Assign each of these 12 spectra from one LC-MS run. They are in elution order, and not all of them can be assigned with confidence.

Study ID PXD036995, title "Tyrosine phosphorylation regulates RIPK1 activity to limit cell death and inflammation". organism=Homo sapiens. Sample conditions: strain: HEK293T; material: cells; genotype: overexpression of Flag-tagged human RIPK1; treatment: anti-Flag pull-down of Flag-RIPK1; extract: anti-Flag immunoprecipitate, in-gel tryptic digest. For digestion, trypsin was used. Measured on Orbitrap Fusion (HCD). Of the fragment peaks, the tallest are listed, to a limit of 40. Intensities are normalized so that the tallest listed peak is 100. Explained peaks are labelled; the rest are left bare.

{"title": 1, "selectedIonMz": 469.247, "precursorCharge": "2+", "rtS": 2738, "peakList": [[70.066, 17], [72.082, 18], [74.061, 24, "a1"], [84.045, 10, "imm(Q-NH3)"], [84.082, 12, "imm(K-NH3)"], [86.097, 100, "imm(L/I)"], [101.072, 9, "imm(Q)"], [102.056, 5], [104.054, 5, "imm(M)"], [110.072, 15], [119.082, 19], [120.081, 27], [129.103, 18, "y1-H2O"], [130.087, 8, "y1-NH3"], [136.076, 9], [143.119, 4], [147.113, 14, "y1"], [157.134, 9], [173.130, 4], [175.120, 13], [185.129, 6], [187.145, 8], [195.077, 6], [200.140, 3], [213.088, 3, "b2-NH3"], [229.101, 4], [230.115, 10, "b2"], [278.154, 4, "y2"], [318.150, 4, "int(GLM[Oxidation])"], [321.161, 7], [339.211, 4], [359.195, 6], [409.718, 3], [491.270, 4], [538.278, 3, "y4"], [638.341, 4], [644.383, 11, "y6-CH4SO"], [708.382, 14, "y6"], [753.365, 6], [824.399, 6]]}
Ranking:
- TQGLM[Oxidation]IMK (confidence 95%)
Bond coverage: 4 of 7; Organism: Homo sapiens; Order not shown by the fragments: T1-Q2, G3-L4, M5-I6

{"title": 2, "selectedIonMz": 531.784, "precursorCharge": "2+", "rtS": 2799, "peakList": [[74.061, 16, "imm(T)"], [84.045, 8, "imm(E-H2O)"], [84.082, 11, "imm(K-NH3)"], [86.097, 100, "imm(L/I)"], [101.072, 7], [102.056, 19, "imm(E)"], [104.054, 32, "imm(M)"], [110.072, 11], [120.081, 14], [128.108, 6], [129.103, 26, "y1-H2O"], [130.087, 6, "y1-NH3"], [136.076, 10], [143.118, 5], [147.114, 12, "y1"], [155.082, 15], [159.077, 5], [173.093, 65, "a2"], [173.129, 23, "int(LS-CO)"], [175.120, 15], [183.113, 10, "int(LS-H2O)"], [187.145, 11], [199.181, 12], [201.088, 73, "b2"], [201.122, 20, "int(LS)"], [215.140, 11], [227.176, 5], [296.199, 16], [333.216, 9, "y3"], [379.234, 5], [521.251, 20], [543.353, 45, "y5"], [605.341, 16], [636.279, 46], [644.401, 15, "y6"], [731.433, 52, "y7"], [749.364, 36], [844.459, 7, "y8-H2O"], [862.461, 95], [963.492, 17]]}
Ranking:
- AEMSTPLSVK (confidence 99%)
Bond coverage: 6 of 9; Organism: Homo sapiens; Order not shown by the fragments: A1-E2, P6-L7, S8-V9

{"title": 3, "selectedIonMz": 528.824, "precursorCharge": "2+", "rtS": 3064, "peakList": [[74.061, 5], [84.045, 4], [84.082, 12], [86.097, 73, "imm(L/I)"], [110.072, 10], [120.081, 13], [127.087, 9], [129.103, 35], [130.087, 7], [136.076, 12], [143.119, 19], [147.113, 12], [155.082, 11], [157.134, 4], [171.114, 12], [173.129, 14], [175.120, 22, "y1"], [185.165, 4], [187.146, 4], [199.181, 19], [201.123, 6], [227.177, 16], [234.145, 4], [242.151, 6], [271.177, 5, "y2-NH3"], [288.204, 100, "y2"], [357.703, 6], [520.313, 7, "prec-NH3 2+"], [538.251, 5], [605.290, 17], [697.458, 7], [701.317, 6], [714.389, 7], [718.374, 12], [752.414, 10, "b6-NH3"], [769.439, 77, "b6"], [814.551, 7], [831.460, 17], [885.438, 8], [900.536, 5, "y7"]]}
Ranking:
- RVLVWDLR (confidence 90%)
Bond coverage: 3 of 7; Organism: Homo sapiens; Order not shown by the fragments: V2-D6
Likely co-fragmented peptide: AVALYFEDK, charge 2, m/z 528.27; its peaks: y1 147.113, b2 171.114, b3 242.151, y4 538.251, y5 701.317, y7 885.438

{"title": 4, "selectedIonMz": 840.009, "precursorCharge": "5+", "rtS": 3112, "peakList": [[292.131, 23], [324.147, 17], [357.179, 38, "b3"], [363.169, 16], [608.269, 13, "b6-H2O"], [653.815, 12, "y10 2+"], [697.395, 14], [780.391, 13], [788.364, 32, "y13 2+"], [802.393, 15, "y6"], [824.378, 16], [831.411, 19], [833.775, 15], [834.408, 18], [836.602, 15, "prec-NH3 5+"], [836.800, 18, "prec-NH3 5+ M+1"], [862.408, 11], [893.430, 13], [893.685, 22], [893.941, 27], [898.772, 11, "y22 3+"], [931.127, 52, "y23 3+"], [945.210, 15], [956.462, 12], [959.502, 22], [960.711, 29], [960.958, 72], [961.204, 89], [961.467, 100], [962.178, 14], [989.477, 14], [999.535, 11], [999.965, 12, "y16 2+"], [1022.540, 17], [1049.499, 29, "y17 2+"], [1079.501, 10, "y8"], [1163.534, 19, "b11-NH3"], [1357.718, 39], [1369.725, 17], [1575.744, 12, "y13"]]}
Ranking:
- QDLPGDPAKEEPQPPPQHHVLYFPGDVQNYHEIM[Oxidation]TR (confidence 90%)
Bond coverage: 9 of 35; Organism: Homo sapiens; Order not shown by the fragments: Q1-L3, P4-Q13, P15-H19, L21-F23, P24-D26, V27-Q28, N29-Y30, H31-R36

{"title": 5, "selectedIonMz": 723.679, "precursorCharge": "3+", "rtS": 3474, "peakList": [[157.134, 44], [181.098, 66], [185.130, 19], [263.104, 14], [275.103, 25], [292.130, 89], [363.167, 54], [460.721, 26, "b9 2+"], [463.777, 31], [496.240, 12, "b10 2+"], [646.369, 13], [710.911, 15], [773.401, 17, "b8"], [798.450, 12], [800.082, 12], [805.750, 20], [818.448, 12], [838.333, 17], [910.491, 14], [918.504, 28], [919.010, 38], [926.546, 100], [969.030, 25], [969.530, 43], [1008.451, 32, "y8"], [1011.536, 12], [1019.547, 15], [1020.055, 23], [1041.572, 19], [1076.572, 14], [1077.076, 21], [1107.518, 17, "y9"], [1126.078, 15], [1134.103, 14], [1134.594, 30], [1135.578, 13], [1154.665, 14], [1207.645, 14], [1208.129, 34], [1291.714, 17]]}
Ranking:
- EAHLPPGAM[Oxidation]AAVGLSWEEC[Carbamidomethyl]K (confidence 90%)
Bond coverage: 5 of 19; Organism: Homo sapiens; Order not shown by the fragments: E1-A8, G13-K20
Likely co-fragmented peptide: YQAIFDNTTSLTDKHLDPIRENLGK, charge 4, m/z 723.13; its peaks: b2 292.130, b3 363.167, y8 926.546, y9 1041.572, y10 1154.665, y11 1291.714

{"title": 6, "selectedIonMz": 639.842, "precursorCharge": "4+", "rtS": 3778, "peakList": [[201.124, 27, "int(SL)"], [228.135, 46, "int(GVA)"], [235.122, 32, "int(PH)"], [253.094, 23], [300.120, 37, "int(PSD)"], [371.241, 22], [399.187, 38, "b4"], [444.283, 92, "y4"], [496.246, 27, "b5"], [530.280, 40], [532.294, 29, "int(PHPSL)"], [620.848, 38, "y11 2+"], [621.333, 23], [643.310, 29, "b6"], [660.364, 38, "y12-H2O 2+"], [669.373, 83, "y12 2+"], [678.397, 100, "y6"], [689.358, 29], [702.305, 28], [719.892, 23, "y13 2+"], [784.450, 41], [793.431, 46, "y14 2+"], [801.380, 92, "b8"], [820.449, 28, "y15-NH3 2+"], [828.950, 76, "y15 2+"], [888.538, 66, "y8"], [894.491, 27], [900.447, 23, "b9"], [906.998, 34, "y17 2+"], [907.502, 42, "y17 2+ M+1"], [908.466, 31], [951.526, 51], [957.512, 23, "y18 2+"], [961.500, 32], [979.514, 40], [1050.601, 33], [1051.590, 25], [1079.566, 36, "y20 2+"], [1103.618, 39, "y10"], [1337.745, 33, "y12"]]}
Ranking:
- VPSDPFTGVAFTPHSQPLPHPSLK (confidence 98%)
Bond coverage: 14 of 23; Organism: Homo sapiens; Order not shown by the fragments: V1-D4, S15-Q16, P17-L18, P19-H20, P21-K24

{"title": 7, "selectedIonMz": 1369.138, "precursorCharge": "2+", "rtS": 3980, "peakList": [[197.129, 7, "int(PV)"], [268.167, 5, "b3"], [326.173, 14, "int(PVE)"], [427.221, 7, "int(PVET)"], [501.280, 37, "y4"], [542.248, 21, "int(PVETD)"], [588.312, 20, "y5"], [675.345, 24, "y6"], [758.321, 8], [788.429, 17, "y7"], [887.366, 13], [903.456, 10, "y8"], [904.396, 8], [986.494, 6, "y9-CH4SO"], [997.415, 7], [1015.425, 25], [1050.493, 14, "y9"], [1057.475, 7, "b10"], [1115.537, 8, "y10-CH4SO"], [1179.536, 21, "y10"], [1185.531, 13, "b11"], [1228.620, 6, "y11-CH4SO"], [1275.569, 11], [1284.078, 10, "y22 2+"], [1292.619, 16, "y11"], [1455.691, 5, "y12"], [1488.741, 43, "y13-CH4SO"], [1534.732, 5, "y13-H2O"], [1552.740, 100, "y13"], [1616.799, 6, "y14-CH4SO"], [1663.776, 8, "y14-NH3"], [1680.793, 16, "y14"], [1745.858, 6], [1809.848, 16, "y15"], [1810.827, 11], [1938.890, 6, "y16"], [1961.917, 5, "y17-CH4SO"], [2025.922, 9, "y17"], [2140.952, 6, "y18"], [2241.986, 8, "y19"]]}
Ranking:
- GIPVETDSEEQPYLEM[Oxidation]DLSSPQTR (confidence 99%)
Bond coverage: 18 of 23; Organism: Homo sapiens; Order not shown by the fragments: G1-I2, V4-E5, P21-R24

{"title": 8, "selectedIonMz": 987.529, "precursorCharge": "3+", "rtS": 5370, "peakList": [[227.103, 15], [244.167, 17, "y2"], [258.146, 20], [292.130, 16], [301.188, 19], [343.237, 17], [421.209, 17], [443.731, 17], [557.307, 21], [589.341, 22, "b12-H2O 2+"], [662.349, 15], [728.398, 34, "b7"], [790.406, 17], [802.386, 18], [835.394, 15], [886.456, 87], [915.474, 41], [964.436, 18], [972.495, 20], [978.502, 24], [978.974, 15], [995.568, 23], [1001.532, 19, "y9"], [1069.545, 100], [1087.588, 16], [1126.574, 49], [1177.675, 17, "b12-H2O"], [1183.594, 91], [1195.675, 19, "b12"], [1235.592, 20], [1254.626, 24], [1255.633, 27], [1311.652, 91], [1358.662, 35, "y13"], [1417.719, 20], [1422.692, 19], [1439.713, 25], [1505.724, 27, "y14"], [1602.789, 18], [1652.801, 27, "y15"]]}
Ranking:
- KGNSLDIPVAVTIFFGANDSALKDENPK (confidence 90%)
Bond coverage: 7 of 27; Organism: Homo sapiens; Order not shown by the fragments: K1-I7, P8-T12, G16-D19, S20-N26, P27-K28

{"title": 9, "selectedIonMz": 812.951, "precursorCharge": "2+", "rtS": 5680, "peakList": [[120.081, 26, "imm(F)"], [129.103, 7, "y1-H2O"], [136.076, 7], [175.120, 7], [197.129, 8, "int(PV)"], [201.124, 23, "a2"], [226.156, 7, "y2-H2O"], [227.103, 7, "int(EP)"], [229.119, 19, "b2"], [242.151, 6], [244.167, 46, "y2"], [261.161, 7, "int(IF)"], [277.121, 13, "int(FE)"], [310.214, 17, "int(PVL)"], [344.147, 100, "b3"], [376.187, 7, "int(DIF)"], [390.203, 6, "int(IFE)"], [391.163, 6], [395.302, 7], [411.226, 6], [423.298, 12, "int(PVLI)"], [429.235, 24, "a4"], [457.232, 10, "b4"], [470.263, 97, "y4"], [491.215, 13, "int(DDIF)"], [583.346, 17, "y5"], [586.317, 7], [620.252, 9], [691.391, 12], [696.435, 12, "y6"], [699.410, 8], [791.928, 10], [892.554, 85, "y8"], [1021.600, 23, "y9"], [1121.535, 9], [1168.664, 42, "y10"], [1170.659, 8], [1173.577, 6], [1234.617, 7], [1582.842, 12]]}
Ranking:
- LDDIFEPVLIPEPK (confidence 99%)
Bond coverage: 9 of 13; Organism: Homo sapiens; Order not shown by the fragments: L1-D2, P7-V8, P11-E12, P13-K14

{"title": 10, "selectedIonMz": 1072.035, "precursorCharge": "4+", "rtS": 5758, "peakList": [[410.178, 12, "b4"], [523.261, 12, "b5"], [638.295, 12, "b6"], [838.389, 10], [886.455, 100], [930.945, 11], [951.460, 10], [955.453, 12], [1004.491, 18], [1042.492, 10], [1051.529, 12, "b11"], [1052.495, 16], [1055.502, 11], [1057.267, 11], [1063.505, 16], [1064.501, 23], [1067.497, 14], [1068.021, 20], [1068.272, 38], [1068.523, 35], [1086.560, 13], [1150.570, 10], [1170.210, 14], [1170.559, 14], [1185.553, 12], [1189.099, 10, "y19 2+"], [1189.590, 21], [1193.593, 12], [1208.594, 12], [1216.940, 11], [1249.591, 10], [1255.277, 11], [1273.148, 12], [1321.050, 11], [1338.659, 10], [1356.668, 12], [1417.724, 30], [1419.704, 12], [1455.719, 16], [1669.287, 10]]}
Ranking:
- NGTHLDAGALTTTFEELHFEIKPHDDC[Carbamidomethyl]TVEQIYEILK (confidence 60%)

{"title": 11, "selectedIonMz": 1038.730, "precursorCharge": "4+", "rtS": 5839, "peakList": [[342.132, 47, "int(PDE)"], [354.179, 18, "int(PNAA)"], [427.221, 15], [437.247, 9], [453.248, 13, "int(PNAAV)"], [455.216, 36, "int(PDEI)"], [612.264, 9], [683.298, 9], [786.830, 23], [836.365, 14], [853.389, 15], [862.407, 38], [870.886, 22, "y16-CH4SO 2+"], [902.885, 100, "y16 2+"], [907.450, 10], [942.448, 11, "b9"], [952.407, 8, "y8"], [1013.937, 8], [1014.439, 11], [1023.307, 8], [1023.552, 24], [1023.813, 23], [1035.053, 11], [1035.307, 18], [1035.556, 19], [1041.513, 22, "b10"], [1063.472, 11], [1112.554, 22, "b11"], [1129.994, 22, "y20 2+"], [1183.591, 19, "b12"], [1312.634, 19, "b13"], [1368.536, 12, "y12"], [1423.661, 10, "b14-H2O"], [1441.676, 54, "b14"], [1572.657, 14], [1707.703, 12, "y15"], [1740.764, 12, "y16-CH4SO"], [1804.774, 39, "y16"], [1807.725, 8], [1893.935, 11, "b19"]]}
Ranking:
- LGLGIDEDEVAAEEPNAAVPDEIPPLEGDEDASRM[Oxidation]EEVD (confidence 90%)
Bond coverage: 11 of 38; Organism: Homo sapiens; Order not shown by the fragments: L1-E9, P15-V19, P20-I23, P25-E27, G28-D31, A32-D39

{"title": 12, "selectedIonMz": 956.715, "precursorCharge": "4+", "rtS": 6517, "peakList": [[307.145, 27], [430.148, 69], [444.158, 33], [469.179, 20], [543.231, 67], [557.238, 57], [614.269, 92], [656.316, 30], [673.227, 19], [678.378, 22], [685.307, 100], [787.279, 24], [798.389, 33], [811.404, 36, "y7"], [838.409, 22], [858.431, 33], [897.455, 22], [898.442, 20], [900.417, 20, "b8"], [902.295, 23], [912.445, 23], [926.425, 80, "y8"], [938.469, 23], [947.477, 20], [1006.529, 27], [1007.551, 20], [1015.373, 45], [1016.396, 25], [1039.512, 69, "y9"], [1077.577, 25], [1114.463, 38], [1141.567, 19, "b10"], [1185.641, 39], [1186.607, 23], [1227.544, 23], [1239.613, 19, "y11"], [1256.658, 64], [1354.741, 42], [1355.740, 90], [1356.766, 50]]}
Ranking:
- YTIYNSTGIQIGAYNYMEIGGTSSSLLDSTNTNFK (confidence 60%)